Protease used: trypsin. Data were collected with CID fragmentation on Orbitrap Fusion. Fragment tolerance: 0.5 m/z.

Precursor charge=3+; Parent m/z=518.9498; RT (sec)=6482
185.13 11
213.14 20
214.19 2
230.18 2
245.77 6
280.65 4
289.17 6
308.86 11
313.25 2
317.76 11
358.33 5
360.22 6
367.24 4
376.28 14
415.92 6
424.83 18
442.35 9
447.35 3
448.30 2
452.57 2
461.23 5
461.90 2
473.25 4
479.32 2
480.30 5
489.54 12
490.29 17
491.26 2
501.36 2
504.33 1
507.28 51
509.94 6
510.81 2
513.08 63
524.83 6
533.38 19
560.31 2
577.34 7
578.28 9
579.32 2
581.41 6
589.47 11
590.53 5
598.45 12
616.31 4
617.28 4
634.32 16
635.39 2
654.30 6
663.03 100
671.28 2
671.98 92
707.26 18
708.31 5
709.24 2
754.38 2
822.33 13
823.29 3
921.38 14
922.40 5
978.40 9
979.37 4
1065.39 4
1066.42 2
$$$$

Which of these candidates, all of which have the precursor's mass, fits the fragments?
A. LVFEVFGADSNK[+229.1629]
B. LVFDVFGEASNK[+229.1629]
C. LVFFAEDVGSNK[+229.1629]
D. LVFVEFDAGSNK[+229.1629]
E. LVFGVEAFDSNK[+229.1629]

C (LVFFAEDVGSNK[+229.1629]). Matched b and y ions stand at 14 for A, 12 for B, 22 for C, 14 for D and 11 for E.

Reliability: 99%
Fragment ions:
185.13	a2
213.14	b2
245.77	y2++
289.17	y3++
317.76	y4++
360.22	b3
367.24	y5++
376.28	y1
424.83	y6++
461.23	b8++
473.25	y2-NH3
480.30	y7-H2O++
489.54	y7++ or b9++
490.29	y2
491.26	y2 M+1
507.28	b4
513.08	precursor-H2O+++
533.38	b10++
577.34	y3
578.28	b5
579.32	b5 M+1
581.41	b11-H2O++
589.47	y9-H2O++
598.45	y9++
616.31	y4-H2O
634.32	y4
635.39	y4 M+1
663.03	y10-H2O++
671.98	y10++
707.26	b6
708.31	b6 M+1
822.33	b7
823.29	b7 M+1
921.38	b8
922.40	b8 M+1
978.40	b9
979.37	b9 M+1
1065.39	b10
1066.42	b10 M+1